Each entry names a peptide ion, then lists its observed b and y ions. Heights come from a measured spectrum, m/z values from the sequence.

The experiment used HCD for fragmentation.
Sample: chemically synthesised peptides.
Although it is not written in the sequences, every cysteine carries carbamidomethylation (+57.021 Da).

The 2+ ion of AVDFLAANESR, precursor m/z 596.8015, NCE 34
```
171.113, 58 "b2";
175.119, 100 "y1";
262.151, 14 "y2";
286.140, 32 "b3";
324.159, 7 "y6++";
433.208, 11 "b4";
576.274, 38 "y5";
647.311, 61 "y6";
760.395, 37 "y7";
907.463, 16 "y8";
1022.490, 43 "y9"
```

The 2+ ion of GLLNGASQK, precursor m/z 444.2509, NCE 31
```
147.113, 12 "y1";
171.113, 54 "b2";
275.171, 8 "y2";
284.197, 10 "b3";
302.656, 1 "y6++";
359.198, 9 "y7++";
362.203, 24 "y3";
398.240, 2 "b4";
433.241, 7 "y4";
490.262, 45 "y5";
604.305, 100 "y6";
613.330, 2 "b7";
717.389, 75 "y7";
741.389, 1 "b8"
```

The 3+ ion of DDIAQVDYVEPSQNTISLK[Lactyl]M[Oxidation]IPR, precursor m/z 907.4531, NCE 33
```
175.119, 100 "y1";
231.061, 27 "b2";
272.172, 68 "y2";
344.145, 45 "b3";
385.256, 8 "y3";
415.182, 23 "b4";
532.291, 8 "y4";
543.241, 11 "b5";
732.407, 25 "y5";
845.491, 15 "y6";
932.523, 69 "y7";
1045.607, 9 "y8"
```

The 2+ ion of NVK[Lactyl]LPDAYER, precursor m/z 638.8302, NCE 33
```
175.119, 100 "y1";
214.119, 8 "b2";
375.674, 5 "y6++";
414.235, 35 "b3";
432.217, 10 "y7++";
538.262, 24 "y4";
581.809, 5 "y9++";
653.289, 8 "y5";
750.342, 85 "y6";
810.436, 35 "b7";
863.426, 36 "y7";
1063.542, 46 "y8"
```

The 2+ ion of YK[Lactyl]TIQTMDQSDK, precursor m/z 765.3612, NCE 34
```
147.113, 19 "y1";
349.172, 18 "y3";
364.187, 74 "b2";
465.234, 39 "b3";
477.230, 26 "y4";
592.257, 21 "y5";
723.298, 30 "y6";
824.345, 44 "y7";
952.404, 42 "y8";
1065.488, 33 "y9";
1166.536, 100 "y10"
```

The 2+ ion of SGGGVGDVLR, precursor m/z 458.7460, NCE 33
```
145.061, 34 "b2";
175.119, 94 "y1";
202.082, 9 "b3";
259.104, 19 "b4";
280.164, 13 "y5++";
288.203, 21 "y2";
358.208, 3 "y7++";
387.271, 31 "y3";
502.298, 5 "y4";
559.320, 100 "y5";
658.388, 16 "y6";
715.410, 22 "y7";
772.431, 25 "y8";
829.453, 10 "y9"
```